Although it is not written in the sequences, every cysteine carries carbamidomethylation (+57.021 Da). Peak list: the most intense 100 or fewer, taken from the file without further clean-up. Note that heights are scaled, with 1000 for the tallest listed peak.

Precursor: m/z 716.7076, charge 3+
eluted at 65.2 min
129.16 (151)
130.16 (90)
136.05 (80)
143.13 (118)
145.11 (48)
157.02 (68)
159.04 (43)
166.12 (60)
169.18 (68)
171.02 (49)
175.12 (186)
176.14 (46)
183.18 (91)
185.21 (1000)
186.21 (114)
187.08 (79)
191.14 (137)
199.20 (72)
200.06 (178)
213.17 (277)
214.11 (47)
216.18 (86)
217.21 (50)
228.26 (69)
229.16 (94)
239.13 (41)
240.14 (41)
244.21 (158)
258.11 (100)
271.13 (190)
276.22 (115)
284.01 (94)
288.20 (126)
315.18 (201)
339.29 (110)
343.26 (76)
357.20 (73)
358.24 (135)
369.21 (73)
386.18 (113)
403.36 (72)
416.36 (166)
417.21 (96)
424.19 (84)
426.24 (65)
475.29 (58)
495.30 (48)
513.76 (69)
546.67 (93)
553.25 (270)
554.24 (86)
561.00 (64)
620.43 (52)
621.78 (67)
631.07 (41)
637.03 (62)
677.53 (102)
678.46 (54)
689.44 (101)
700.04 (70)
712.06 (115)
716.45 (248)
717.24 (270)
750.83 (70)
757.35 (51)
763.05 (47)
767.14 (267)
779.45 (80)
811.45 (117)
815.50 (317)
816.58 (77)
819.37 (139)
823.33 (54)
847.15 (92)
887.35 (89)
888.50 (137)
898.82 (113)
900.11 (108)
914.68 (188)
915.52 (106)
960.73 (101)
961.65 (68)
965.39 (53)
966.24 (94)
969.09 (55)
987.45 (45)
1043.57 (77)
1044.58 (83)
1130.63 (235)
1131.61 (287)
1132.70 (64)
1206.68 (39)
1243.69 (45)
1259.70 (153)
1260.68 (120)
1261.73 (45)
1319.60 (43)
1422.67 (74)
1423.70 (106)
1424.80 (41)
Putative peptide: LVSGVAAQYESEVVYHQIR
ID confidence: confident, 99%
Modified residues: none; Backbone bonds with an ion: 13 of 18; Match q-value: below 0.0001; Residues whose order the peaks leave open: L1-V2, S3-G4, A7-Q8, V14-H16
Ion assignments: 185.21 a2, 815.50 y6, 213.17 b2, 553.25 b11 2+ or y4, 1130.63 y9, 914.68 y7, 175.12 y1, 416.36 y3, 1259.70 y10, 288.20 y2, 1260.68 y10 iso1, 811.45 y13 2+, 712.06 y11 2+, 339.29 b4-H2O, 915.52 y7 iso1, 847.15 y14 2+, 136.05 imm Y, 1043.57 y8, 816.58 y6 iso1, 1422.67 y11, 357.20 b4, 987.45 b18 2+

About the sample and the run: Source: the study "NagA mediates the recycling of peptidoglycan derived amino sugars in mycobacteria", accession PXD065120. Organism of origin: Mycolicibacterium smegmatis. Recorded for this sample: material: whole cells; medium: Middlebrook 7H9; time: mid-exponential phase (OD600 0.8); genotype: wild type. The protein sample was treated with trypsin for digestion. Which instrument? Orbitrap Fusion. The fragment scans are low resolution (about ±0.5 m/z).